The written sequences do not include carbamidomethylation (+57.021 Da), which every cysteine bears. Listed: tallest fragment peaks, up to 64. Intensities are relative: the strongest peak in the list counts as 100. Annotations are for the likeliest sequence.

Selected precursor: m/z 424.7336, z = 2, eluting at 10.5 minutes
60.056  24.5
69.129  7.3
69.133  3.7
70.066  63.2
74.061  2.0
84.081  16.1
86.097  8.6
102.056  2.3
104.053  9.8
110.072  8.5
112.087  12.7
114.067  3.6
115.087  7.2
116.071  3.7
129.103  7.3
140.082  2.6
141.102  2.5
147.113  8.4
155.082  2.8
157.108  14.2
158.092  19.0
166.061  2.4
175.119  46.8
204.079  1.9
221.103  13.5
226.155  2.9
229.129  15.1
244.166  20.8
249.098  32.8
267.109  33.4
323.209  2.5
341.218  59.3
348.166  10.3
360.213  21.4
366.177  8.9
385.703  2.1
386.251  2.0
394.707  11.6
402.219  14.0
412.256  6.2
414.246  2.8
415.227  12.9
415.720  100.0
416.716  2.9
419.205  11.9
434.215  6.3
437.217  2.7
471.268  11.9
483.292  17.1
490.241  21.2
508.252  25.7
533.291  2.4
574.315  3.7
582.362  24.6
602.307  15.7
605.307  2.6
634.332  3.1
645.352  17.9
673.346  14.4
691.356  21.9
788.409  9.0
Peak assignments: y1 +K (147.113) | y2 +P (244.166) | y3 +P (341.218) | y4 +A (412.256) | y5 +A (483.292) | y6 +V (582.362) | y7^2+ +H (360.213) | b2 +EH (267.109) | b3 +V (366.177) | b4 +A (437.217) | b5 +A (508.252) | b6 +P (605.307) | y1-H2O (129.103) | y2-H2O (226.155) | y3-H2O (323.209) | b2-H2O (249.098) | b3-H2O (348.166) | b4-H2O (419.205) | b5-H2O (490.241) | a1 (102.056) | imm(P) (70.066) | imm(K-NH3) (84.081) | imm(H) (110.072)
Suggested sequence: EHVAAPPK
Reliability: confident
Error: -3.0 ppm | Cleavages seen: 7 of 7 | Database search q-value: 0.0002 | Measured neutral mass: 847.453 Da | Stretches of unproven order: none
Likely also present: RGTVGMAR/2 at m/z 424.23, with y1 (175.119) | b4 (414.246) | y4 (434.215) | b5 (471.268) | b6 (602.307) | y6 (634.332) | b7 (673.346) | y7 (691.356)

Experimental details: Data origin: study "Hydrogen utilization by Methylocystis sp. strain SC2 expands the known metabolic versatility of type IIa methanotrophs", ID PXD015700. The sample originates from Methylocystis hydrogenophila. Recorded for this sample: strain: SC2; material: cells. The peptides result from digestion with trypsin. Data were collected on Q Exactive.